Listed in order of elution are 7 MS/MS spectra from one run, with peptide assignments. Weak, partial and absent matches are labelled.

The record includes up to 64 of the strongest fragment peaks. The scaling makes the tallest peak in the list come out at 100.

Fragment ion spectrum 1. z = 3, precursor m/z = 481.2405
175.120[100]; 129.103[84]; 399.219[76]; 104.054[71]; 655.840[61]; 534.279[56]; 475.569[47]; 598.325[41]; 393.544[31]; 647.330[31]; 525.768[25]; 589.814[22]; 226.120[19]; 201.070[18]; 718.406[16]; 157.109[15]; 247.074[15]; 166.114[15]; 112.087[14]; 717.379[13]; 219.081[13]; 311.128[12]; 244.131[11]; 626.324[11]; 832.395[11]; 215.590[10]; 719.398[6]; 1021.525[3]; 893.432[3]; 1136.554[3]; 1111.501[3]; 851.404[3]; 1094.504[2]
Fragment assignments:
y1: 175.120
y2^2+: 166.114
y8^2+: 534.279
y9^2+: 598.325
y9^3+: 399.219
y10^2+: 655.840
b2: 247.074
b9: 1111.501
y1-H2O: 157.109
y8-NH3^2+: 525.768
y9-NH3^2+: 589.814
y10-NH3^2+: 647.330
a2: 219.081
parent-NH3^3+: 475.569
int(DK): 244.131
imm M: 104.054
imm R-NH3: 112.087
Proposed sequence: MDKGEHRQERR - 0.85
Bond coverage: 5 of 10; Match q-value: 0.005; Observed mass: 1440.700 Da

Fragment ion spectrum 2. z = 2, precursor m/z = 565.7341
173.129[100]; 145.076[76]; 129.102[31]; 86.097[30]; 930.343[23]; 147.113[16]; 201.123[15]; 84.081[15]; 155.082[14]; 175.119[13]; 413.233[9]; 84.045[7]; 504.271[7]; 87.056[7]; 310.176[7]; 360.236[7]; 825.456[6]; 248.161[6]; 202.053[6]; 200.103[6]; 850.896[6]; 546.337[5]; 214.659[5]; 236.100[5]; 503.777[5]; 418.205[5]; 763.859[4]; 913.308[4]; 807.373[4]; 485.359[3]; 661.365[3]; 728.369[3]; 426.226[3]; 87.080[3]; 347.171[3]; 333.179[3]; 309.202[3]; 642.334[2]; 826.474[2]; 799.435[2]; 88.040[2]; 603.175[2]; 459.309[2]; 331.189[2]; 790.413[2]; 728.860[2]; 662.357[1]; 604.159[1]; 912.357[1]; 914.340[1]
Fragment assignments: no assignments
Proposed sequence: no confident match
Observed mass: 1129.454 Da

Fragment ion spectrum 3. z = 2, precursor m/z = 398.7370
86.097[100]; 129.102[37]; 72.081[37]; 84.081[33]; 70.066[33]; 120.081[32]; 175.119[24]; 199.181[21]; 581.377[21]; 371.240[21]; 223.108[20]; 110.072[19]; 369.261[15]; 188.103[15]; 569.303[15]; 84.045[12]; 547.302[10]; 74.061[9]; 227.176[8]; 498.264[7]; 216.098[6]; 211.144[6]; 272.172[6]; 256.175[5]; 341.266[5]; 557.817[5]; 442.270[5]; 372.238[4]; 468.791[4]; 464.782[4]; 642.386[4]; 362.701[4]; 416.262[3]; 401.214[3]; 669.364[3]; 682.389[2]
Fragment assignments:
y1: 175.119
y3: 371.240
y5: 581.377
b2: 216.098
y2-H2O: 256.175
a2: 188.103
int(PI): 211.144
imm P: 70.066
imm V: 72.081
imm T: 74.061
imm L/I: 86.097
Proposed sequence: NTPIPVR - 0.50
Observed mass: 795.459 Da

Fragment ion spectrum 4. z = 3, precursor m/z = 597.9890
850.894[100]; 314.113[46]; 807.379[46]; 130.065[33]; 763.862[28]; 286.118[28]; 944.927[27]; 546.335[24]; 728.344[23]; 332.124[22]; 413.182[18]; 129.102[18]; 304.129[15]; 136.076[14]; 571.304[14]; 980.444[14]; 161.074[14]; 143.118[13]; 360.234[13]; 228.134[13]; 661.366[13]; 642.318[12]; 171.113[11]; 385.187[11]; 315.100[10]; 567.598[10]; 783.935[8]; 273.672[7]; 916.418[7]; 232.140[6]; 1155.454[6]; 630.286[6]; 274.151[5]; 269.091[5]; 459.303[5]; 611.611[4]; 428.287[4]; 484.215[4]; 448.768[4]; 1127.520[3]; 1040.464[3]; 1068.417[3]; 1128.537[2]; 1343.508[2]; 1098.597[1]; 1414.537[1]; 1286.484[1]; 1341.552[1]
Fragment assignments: no assignments
Proposed sequence: not identified
Observed mass: 1790.945 Da

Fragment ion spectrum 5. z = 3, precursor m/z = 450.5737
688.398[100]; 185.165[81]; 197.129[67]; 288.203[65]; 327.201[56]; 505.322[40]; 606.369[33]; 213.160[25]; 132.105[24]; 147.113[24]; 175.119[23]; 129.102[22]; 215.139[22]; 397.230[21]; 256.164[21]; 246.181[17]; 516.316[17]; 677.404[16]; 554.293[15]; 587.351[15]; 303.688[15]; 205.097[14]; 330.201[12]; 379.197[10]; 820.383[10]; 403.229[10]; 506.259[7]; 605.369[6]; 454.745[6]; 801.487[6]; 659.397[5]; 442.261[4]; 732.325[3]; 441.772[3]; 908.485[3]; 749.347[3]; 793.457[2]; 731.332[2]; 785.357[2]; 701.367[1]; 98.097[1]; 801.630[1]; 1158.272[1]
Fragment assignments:
y1: 175.119
y2: 288.203
y3: 403.229
y6: 793.457
y6^2+: 397.230
y7: 908.485
y7^2+: 454.745
y9^2+: 554.293
a2: 215.139
int(DFK[Methyl]T): 506.259
Proposed sequence: EIAQDFK[Methyl]TDLR - 0.95
Bond coverage: 6 of 10; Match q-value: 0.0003; Observed mass: 1348.699 Da
Apparently also in the isolation window: VITALVER (2+, m/z 450.78): b2 213.160, y4 516.316, y5 587.351, y6 688.398, y7 801.487

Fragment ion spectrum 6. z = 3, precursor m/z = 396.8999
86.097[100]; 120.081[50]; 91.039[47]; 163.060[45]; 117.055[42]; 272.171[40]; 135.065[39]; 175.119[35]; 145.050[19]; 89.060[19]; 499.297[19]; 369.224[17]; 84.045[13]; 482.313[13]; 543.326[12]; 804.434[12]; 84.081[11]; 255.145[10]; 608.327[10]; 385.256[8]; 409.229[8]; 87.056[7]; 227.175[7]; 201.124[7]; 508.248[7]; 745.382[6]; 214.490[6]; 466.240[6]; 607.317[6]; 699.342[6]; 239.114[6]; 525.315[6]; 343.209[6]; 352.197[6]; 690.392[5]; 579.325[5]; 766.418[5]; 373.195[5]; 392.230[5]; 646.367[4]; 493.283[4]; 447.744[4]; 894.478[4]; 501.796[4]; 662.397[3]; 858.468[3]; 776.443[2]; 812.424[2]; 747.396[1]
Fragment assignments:
y1: 175.119
y2: 272.171
y3: 385.256
y4: 482.313
b7: 804.434
y2-NH3: 255.145
a7: 776.443
imm Q-NH3: 84.045
imm L/I: 86.097
Proposed sequence: PRDQLPPLPR - 0.25
Observed mass: 1187.678 Da

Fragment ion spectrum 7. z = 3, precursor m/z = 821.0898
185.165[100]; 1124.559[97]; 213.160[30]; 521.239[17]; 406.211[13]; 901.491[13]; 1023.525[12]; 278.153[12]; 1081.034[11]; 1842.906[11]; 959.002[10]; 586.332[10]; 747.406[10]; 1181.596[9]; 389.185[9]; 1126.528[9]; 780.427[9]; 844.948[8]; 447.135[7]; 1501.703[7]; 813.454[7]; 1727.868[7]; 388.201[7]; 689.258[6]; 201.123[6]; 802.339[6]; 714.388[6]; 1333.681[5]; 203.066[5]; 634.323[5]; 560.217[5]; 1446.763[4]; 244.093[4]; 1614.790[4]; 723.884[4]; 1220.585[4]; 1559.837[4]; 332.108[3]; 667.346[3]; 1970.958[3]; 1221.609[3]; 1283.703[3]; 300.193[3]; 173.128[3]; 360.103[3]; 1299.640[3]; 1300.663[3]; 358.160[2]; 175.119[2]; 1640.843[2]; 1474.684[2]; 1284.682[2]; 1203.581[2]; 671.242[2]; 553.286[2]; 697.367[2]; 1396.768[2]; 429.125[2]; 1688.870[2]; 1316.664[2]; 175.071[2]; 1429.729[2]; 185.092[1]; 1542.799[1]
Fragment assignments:
y2: 278.153
y3: 406.211
y4: 521.239
y5: 634.323
y6: 747.406
y9^2+: 553.286
y10: 1220.585
y11: 1333.681
y11^2+: 667.346
y12: 1446.763
y12^2+: 723.884
y13: 1559.837
y13^2+: 780.427
y14^2+: 844.948
y15^2+: 901.491
y16^2+: 959.002
y17^2+: 1023.525
y18^2+: 1081.034
y19^2+: 1124.559
b2: 213.160
b3: 300.193
y3-H2O: 388.201
y3-NH3: 389.185
y12-NH3: 1429.729
a2: 185.165
int(IS-CO): 173.128
int(SD-CO): 175.071
int(IS): 201.123
int(SD): 203.066
int(DQ): 244.093
int(SDE): 332.108
int(EDL): 358.160
int(DED): 360.103
int(SDED): 447.135
Proposed sequence: VISDEDLELLLDRSDLIDQMK at M+1 - 0.90
Bond coverage: 16 of 20; Observed mass: 2460.248 Da (M+1 peak)

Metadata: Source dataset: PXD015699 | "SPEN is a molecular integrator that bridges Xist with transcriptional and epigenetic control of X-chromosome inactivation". Sample species: Mus musculus. Protease used: trypsin. The measurements used Q Exactive HF-X as the mass spectrometer and HCD for fragmentation.